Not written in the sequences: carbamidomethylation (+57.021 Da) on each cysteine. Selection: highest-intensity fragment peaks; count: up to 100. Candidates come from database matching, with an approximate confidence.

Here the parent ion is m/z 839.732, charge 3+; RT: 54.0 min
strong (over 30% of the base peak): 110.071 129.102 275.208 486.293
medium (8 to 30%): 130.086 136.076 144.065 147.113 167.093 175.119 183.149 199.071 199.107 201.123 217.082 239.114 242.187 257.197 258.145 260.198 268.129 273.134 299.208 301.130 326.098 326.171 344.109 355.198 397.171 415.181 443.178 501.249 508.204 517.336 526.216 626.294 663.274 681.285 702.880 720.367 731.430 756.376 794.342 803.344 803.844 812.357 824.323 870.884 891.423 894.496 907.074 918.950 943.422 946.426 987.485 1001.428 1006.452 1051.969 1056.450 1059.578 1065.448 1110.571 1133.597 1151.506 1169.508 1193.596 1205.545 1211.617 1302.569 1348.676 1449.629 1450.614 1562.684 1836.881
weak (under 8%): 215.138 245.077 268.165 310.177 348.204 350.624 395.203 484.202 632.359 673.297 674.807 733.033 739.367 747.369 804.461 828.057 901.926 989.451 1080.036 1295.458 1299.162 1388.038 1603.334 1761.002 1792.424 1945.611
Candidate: [+43.0058]-ENGVTHPIDYHTTDYVDEIKK
Confidence: very likely
Mods: carbamylation on the N-terminus
Intensity explained: 60%
Cleavages seen: 14 of 20
Protein match: Synaptic vesicle membrane protein VAT-1 homolog (VAT1, Q99536)
Order taken from the database: E1-T5, P7-I8, T13-D14
Matched peaks:
147.11 → y1
275.21 → y2
517.34 → y4
632.36 → y5
731.43 → y6
894.50 → y7
1110.57 → y9
1211.62 → y10
1348.68 → y11
756.38 → y12²⁺
1836.88 → y15
918.95 → y15²⁺
987.49 → y16²⁺
681.29 → b6
891.42 → b8
1006.45 → b9
1169.51 → b10
812.36 → b14²⁺
943.42 → b16²⁺
1065.45 → b18²⁺
129.10 → y1-H2O
130.09 → y1-NH3
257.20 → y2-H2O
1193.60 → y10-H2O
747.37 → y12-H2O²⁺
663.27 → b6-H2O
1151.51 → b10-H2O
803.34 → b14-H2O²⁺
803.84 → b14-NH3²⁺
1056.45 → b18-H2O²⁺
199.07 → internal TD-H2O
201.12 → internal VT
217.08 → internal TD
239.11 → internal TH
242.19 → internal IK
245.08 → internal DE
258.15 → internal GVT
273.13 → internal YH-CO
301.13 → internal YH
326.17 → internal PID
348.20 → internal HPI
395.20 → internal GVTH
626.29 → internal PIDYH
110.07 → immonium H
136.08 → immonium Y

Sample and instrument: The sample under study is from Homo sapiens. Sample conditions: clinical group: histologically normal; time: adult; material: testis; extract: SDS-PAGE gel protein fractionation; method: gel fractionation, LTQ Orbitrap Elite; fraction: 15. The protein sample was treated with trypsin for digestion. MS/MS fragmentation: HCD.